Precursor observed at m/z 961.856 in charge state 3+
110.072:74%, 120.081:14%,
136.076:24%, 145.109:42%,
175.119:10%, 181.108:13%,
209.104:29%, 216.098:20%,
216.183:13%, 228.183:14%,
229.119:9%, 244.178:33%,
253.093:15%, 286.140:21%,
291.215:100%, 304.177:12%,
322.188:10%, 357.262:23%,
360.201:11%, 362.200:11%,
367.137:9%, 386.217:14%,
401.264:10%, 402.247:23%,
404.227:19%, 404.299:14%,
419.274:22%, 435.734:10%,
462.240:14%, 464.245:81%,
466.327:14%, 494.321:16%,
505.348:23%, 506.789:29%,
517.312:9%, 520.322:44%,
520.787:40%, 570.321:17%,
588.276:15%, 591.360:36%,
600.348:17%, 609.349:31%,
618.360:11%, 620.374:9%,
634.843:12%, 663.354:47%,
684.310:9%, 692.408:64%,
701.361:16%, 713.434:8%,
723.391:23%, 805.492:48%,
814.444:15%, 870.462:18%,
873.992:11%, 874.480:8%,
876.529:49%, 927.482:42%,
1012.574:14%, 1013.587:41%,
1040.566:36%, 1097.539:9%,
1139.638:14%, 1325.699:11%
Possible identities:
1. (itraq4)-VIHDNFGIVEGLMTTVHAITATQK(itraq4): confident
Chemical formula: C123[13C]6H211N33[15N]2O37S; Monoisotopic mass: 2882.5568 Da; Bonds covered: 19 of 23; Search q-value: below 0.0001; Order taken from the database: L12-V16
Matched peaks:
m/z 291.215: y_1
m/z 464.245: b_7^2+
m/z 110.072: immonium H
m/z 692.408: y_5
m/z 876.529: y_7
m/z 805.492: y_6
m/z 663.354: b_11^2+
m/z 520.322: y_3
m/z 145.109: tag ion
m/z 927.482: b_7
m/z 1013.587: y_8
m/z 520.787: b_8^2+
m/z 1040.566: b_8
m/z 591.360: y_4
m/z 244.178: b_1
m/z 609.349: b_4
m/z 209.104: internal-HA
m/z 357.262: b_2
m/z 723.391: b_5
m/z 402.247: y_2-NH3
m/z 419.274: y_2
m/z 286.140: internal-VEG
m/z 870.462: b_6
m/z 570.321: b_9^2+
m/z 494.321: b_3
m/z 253.093: internal-HD
m/z 1139.638: b_9
m/z 120.081: immonium F
m/z 1012.574: a_8
m/z 466.327: a_3
m/z 181.108: internal-HA-CO
m/z 216.183: a_1
m/z 634.843: b_10^2+
m/z 1325.699: b_11
m/z 362.200: b_5^2+
m/z 322.188: internal-HAI
m/z 401.264: y_2-H2O
m/z 435.734: b_6^2+
m/z 367.137: internal-HDN
m/z 229.119: internal-VE

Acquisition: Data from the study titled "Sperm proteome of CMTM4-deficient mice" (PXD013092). The sample was taken from Mus musculus. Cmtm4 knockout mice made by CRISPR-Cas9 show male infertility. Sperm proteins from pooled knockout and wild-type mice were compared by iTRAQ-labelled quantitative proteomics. Digestion: trypsin. Tandem mass spectra were obtained on Q Exactive.